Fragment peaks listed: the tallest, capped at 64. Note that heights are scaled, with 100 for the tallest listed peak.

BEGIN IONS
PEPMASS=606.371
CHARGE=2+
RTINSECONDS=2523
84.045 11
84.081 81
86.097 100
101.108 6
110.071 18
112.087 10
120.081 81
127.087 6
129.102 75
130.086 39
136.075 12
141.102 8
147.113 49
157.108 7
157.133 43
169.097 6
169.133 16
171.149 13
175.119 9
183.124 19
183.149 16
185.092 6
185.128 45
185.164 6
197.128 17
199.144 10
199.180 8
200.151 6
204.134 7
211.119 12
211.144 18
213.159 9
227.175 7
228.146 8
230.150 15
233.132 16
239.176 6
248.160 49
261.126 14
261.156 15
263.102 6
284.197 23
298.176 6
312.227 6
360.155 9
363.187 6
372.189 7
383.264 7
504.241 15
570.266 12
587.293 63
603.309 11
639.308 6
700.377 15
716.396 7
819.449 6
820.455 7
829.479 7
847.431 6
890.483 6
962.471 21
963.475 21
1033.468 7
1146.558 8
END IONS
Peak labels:
| m/z | ion |
|---|---|
| 147.11 | y1 |
| 204.13 | y2 |
| 504.24 | y4 |
| 603.31 | y5 |
| 716.40 | y6 |
| 829.48 | y7 |
| 185.13 | b2 |
| 284.20 | b3 |
| 383.26 | b4 |
| 129.10 | y1-18 |
| 130.09 | y1-17 |
| 372.19 | y3-18 |
| 157.13 | a2 |
| 312.23 | internal-IVV |
| 84.08 | imm K-17 |
| 86.10 | imm L/I |
| 101.11 | imm K |
Peptide matches:
1. AIVVLLVNE[Carbamidomethyl]GK - 70%
2. another sequence or form - 30%

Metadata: Digestion enzyme: trypsin. Dissociation method: HCD.